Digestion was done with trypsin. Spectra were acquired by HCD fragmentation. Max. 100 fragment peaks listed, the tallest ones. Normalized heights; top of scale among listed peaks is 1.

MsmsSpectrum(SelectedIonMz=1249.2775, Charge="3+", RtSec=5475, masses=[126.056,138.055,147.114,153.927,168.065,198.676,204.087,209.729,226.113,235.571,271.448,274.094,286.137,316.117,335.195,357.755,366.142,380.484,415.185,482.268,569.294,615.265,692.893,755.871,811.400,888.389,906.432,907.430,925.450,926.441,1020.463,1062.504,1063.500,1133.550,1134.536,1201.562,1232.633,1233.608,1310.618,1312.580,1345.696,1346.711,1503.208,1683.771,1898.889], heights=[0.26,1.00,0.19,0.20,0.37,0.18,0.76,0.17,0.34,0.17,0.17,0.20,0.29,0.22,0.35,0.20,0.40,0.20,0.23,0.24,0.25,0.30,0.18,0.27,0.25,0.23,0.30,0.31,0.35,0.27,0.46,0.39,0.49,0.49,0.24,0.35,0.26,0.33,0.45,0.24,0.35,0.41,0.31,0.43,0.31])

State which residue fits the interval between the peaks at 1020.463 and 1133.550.
The distance between the peaks is 113.087, which fits the residue mass of leucine or isoleucine (L/I), 113.084.

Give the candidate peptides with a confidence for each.
1) VADEAEKYNLVLGAFVEGSAGDSLTFHNNQSFSTK | 0.99

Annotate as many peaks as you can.
147.114 y1, 286.137 b3, 316.117 ADE internal, 335.195 y3, 415.185 b4, 482.268 y4, 569.294 y5, 615.265 b6, 755.871 y13(2+), 811.400 y7, 906.432 b8, 907.430 y8-H2O, 925.450 y8, 1020.463 b9, 1062.504 y9, 1063.500 y20(2+), 1133.550 b10, 1232.633 b11, 1310.618 y11, 1345.696 b12, 1346.711 b12+i

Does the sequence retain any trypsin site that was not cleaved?
Uncut after K7; total 1.

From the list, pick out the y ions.
y1, y3, y4, y5, y7, y8, y9, y11, y13 and y20.